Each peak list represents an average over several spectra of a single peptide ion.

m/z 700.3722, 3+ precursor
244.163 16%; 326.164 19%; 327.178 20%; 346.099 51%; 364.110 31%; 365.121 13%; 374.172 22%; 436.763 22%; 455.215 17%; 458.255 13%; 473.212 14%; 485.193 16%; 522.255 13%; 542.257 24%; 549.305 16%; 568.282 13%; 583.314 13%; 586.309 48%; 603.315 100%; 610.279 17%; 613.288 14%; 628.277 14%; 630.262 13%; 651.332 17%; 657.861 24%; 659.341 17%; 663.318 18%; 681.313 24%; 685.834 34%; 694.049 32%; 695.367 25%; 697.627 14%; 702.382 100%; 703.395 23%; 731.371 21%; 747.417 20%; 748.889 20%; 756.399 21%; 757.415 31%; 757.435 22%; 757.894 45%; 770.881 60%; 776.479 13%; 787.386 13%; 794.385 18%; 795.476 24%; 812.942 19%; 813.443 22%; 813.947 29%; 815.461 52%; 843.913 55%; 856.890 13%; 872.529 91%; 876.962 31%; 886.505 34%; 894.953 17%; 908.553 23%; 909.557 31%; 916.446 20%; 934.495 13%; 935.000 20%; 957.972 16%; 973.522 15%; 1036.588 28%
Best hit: ETIEIPVTENSAIVWELR
Probability: 99%
PTMs: none
What each peak is:
244.163 16% (?); 326.164 19% (b3-H2O); 327.178 20% (?); 346.099 51% (?); 364.110 31% (?); 365.121 13% (?); 374.172 22% (?); 436.763 22% (?); 455.215 17% (b4-H2O); 458.255 13% (?); 473.212 14% (b4); 485.193 16% (?); 522.255 13% (?); 542.257 24% (?); 549.305 16% (?); 568.282 13% (b5-H2O); 583.314 13% (?); 586.309 48% (b5); 603.315 100% (y4); 610.279 17% (?); 613.288 14% (?); 628.277 14% (internal PVTENS); 630.262 13% (?); 651.332 17% (?); 657.861 24% (?); 659.341 17% (y11++); 663.318 18% (?); 681.313 24% (?); 685.834 34% (?); 694.049 32% (?); 695.367 25% (?); 697.627 14% (?); 702.382 100% (y5); 703.395 23% (y5 M+1); 731.371 21% (?); 747.417 20% (?); 748.889 20% (y13-NH3++); 756.399 21% (?); 757.415 31% (y13++); 757.435 22% (?); 757.894 45% (?); 770.881 60% (?); 776.479 13% (?); 787.386 13% (?); 794.385 18% (?); 795.476 24% (?); 812.942 19% (?); 813.443 22% (?); 813.947 29% (y14++); 815.461 52% (y6); 843.913 55% (?); 856.890 13% (?); 872.529 91% (?); 876.962 31% (?); 886.505 34% (y7); 894.953 17% (?); 908.553 23% (?); 909.557 31% (?); 916.446 20% (?); 934.495 13% (?); 935.000 20% (y16++); 957.972 16% (?); 973.522 15% (y8); 1036.588 28% (?)

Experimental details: This sample is of Zea mays origin. Fragmented using CID.